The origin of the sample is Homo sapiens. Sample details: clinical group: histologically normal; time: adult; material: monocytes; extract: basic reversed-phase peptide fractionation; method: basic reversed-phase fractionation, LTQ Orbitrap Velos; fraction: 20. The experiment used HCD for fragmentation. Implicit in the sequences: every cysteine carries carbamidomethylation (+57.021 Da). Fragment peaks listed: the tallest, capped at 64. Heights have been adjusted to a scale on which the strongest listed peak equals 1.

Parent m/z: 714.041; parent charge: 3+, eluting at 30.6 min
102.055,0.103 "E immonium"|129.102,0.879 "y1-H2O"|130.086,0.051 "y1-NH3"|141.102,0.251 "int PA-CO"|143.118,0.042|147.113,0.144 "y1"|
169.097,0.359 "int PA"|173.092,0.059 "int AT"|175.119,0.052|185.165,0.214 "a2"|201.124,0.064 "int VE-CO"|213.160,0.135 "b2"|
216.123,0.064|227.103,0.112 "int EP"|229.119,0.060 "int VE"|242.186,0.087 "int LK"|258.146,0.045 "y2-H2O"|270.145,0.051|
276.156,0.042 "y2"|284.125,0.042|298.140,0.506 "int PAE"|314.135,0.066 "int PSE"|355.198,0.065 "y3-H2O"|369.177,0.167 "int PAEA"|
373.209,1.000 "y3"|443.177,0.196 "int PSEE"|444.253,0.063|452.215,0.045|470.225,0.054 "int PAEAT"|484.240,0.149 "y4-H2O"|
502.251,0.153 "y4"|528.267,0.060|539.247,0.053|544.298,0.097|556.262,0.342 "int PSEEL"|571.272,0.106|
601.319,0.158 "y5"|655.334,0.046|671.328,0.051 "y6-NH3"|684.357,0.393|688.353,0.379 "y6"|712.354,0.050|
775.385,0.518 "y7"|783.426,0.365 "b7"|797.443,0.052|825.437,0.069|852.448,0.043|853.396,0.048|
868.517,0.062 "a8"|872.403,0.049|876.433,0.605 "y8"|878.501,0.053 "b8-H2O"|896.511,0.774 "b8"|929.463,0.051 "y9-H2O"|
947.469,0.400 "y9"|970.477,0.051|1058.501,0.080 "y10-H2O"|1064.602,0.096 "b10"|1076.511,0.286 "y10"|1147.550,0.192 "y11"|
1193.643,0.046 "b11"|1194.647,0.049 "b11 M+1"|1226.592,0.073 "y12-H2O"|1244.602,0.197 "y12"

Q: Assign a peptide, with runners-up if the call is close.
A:
1. VLKPSEELPAEATSSVEPEK (very strong)